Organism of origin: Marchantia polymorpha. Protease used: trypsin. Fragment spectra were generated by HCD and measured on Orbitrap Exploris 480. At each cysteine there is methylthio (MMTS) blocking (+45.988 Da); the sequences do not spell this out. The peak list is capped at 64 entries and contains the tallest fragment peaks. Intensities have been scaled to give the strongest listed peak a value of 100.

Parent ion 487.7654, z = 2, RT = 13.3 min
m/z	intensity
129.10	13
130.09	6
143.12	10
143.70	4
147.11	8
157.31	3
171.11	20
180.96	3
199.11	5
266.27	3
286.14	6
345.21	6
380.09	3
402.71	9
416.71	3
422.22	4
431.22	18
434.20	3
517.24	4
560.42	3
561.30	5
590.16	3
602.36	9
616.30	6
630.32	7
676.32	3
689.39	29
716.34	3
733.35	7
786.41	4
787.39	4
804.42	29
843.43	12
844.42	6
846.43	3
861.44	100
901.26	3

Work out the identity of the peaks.
y8 861.44; y7 804.42; y6 689.39; b2 171.11; y8^2 431.22; y1-18 129.10; y8-18 843.43; a2 143.12; y7^2 402.71; y5 602.36; y1 147.11; b6 630.32; y1-17 130.09; y8-17 844.42; y3 345.21; b3 286.14; int(PT) 199.11; y7-18 786.41; y8-18^2 422.22; y7-17 787.39

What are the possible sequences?
LGDSTRPTK
Conf.: 99%

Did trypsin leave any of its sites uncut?
None.

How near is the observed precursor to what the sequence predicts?
From the calculated m/z, 487.7669, an error of -3.1 ppm follows.